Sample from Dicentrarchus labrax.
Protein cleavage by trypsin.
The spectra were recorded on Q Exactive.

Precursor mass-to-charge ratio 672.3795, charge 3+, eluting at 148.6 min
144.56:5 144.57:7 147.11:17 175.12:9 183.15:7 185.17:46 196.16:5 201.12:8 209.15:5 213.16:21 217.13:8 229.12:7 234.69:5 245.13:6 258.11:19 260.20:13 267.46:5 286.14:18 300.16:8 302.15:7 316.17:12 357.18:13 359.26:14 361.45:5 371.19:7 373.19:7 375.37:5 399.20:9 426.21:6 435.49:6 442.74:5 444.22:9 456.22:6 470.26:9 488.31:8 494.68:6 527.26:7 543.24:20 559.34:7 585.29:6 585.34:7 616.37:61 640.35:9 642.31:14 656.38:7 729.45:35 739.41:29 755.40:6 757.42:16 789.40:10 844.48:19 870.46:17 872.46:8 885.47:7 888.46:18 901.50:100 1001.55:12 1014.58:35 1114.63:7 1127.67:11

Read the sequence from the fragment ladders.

The uncharged mass of the precursor at m/z 672.3795 (3+) is 2014.117 Da.

For the y series, read from the C-terminus and start from water plus a proton (19.018):
y1 147.11: +128.09 = K
y2 260.20: +113.09 = L/I
y3 359.26: +99.06 = V
y4 488.31: +129.05 = E
y5 559.34: +71.03 = A
y6 616.37: +57.03 = G
y7 729.45: +113.08 = L/I
y8 844.48: +115.03 = D
y9 901.50: +57.02 = G
y10 1014.58: +113.08 = L/I
y11 1127.67: +113.09 = L/I
Whole peptide (MH+) minus the last y ion: 887.45 = a gap that this step does not resolve

b series, N-terminal residue first, counted from a proton (1.007):
b2 213.16: +212.15 = possibly L/I + V (order not shown)
b? 585.34: +372.18 = a gap that this step does not resolve
b? 656.38: +71.04 = A
b? 757.42: +101.04 = T
b? 888.46: +131.04 = M
b? 1001.55: +113.09 = L/I
b? 1114.63: +113.08 = L/I

Sequence with mass gaps: {212.15}{372.18}ATMLLGDLGAEVLK. L is written for L/I.

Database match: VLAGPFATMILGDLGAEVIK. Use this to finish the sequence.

- VL: calculated 212.152, observed 212.15
- AGPF: calculated 372.180, observed 372.18
Total: 2014.117 Da calculated, 2014.117 Da from the precursor.

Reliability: 99%
Labelled peaks:
147.11 → y1
185.17 → a2
201.12 → internal DL-CO
213.16 → b2
217.13 → internal PF-CO
229.12 → internal DL
245.13 → internal PF
258.11 → internal GAE
260.20 → y2
286.14 → internal LGD
300.16 → internal AEV
302.15 → internal GPF
316.17 → internal PFA
357.18 → internal DLGA
359.26 → y3
371.19 → internal LGAE
373.19 → internal AGPF
442.74 → y9-NH3²⁺
488.31 → y4
559.34 → y5
585.34 → b6
616.37 → y6
656.38 → b7
729.45 → y7
739.41 → b8-H2O
757.42 → b8
844.48 → y8
870.46 → b9-H2O
888.46 → b9
901.50 → y9
1001.55 → b10
1014.58 → y10
1114.63 → b11
1127.67 → y11